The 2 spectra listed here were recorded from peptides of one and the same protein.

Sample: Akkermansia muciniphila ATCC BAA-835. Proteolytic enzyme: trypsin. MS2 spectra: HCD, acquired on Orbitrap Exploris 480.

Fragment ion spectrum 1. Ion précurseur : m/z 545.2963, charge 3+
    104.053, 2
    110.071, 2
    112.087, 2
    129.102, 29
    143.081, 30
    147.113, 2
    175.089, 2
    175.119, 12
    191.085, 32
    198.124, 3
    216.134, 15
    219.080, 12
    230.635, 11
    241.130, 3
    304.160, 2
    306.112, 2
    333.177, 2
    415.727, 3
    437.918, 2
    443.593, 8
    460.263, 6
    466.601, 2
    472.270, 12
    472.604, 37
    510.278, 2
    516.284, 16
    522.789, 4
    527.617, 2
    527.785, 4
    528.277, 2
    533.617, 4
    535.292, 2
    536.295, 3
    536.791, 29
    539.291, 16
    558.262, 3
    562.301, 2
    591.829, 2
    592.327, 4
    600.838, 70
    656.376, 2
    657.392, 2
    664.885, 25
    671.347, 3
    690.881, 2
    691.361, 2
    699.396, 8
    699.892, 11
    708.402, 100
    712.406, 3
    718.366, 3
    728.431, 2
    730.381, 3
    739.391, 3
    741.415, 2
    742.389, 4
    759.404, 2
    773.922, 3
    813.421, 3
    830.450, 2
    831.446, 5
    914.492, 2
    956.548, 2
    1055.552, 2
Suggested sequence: SMSKKELAALDRER [99%]
Assigned peaks: 104.053 [M immonium], 112.087 [R-17 immonium], 143.081 [internal AA], 175.119 [y1], 191.085 [a2], 198.124 [internal SK-18], 216.134 [internal SK], 219.080 [b2], 230.635 [y3^2], 304.160 [y2], 306.112 [b3], 415.727 [y7^2], 443.593 [y11^3], 460.263 [y3], 472.270 [y8^2], 472.604 [y12^3], 516.284 [y13^3], 527.785 [y9-18^2], 528.277 [y9-17^2], 536.791 [y9^2], 539.291 [precursor-18^3], 558.262 [y4-17], 562.301 [b5], 591.829 [y10-18^2], 592.327 [y10-17^2], 600.838 [y10^2], 656.376 [y11-17^2], 664.885 [y11^2], 671.347 [y5-17], 699.396 [y12-18^2], 699.892 [y12-17^2], 708.402 [y12^2], 730.381 [b13^2], 742.389 [y6-17], 759.404 [y6], 773.922 [y13^2], 813.421 [y7-17], 830.450 [y7], 1055.552 [y9-17]

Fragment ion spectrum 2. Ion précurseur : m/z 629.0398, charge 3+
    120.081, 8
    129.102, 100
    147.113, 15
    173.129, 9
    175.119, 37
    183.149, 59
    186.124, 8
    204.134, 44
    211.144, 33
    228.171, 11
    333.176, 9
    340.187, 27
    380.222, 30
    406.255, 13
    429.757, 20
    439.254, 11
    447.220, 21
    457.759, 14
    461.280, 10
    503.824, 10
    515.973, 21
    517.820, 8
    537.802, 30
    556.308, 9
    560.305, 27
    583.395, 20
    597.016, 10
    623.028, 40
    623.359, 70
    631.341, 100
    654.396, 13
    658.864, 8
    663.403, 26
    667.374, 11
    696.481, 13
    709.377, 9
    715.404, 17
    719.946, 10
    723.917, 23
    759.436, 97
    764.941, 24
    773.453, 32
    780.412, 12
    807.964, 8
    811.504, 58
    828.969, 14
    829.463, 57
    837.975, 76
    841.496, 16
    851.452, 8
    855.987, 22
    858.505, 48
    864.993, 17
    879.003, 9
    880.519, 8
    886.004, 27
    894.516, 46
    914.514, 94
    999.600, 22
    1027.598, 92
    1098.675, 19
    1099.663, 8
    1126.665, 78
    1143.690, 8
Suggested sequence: SIRLILDCIVKAINEGK [99%]
Assigned peaks: 129.102 [y1-18], 147.113 [y1], 173.129 [a2], 186.124 [y2-18], 204.134 [y2], 228.171 [internal VK], 333.176 [y3], 380.222 [y7^2], 406.255 [b7^2], 429.757 [y8^2], 447.220 [y4], 457.759 [b8^2], 537.802 [y10^2], 560.305 [y5], 583.395 [b5], 623.028 [precursor-18^3], 623.359 [precursor-17^3], 631.341 [y6], 654.396 [b12-18^2], 663.403 [b12^2], 696.481 [b6], 719.946 [b13^2], 759.436 [y7], 764.941 [y14^2], 811.504 [b7], 841.496 [b15^2], 858.505 [y8], 914.514 [b8], 999.600 [a9], 1027.598 [b9], 1098.675 [a10], 1126.665 [b10]

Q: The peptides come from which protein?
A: Small ribosomal subunit protein uS2 (rpsB, B2UPX6).

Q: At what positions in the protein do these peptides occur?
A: SMSKKELAALDRER (128-141), SIRLILDCIVKAINEGK (209-225).

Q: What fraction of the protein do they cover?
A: Coverage 13% (31/231 residues).